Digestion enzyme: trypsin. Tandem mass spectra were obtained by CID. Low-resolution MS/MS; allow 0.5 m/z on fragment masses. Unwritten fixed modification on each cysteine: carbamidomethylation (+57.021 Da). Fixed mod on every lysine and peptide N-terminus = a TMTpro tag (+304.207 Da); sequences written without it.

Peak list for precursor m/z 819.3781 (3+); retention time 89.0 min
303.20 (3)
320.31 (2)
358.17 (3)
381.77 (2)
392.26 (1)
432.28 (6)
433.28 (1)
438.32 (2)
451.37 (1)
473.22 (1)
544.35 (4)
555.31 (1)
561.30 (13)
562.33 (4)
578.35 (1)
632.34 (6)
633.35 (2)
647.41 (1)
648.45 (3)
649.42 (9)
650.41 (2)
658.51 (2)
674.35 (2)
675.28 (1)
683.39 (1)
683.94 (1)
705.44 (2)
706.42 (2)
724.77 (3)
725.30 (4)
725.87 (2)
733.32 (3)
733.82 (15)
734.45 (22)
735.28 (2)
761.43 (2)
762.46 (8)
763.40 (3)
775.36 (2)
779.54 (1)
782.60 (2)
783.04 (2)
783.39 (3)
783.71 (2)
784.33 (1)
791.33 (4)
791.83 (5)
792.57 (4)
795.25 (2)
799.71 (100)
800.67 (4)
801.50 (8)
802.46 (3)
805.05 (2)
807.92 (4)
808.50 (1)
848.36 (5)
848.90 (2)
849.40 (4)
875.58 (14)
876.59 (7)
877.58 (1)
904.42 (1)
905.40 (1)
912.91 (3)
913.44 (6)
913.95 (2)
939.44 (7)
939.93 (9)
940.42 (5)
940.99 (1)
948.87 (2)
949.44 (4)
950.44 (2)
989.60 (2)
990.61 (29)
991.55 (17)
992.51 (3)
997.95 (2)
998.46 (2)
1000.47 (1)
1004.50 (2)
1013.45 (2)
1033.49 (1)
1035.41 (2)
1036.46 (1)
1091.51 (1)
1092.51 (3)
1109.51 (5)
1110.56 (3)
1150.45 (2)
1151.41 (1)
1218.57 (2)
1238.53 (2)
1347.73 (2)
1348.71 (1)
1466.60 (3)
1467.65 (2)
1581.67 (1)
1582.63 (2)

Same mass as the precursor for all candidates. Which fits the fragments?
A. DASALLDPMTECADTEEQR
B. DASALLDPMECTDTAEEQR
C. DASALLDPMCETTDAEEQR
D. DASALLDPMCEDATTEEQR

B; DASALLDPMECTDTAEEQR.

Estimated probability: 0.99
Fragment annotation: 303.20 y2, 432.28 y3, 561.30 y4, 632.34 y5, 733.32 y6, 949.44 y8, 1109.51 y9, 1466.60 y12, 733.82 y12^2, 791.33 y13^2, 939.93 y16^2, 649.42 b4, 762.46 b5, 875.58 b6, 990.61 b7, 912.91 b14^2, 1092.51 y9-17, 433.28 y3 M+1, 562.33 y4 M+1, 633.35 y5 M+1, 650.41 b4 M+1, 763.40 b5 M+1, 876.59 b6 M+1, 950.44 y8 M+1, 991.55 b7 M+1, 1110.56 y9 M+1, 1467.65 y12 M+1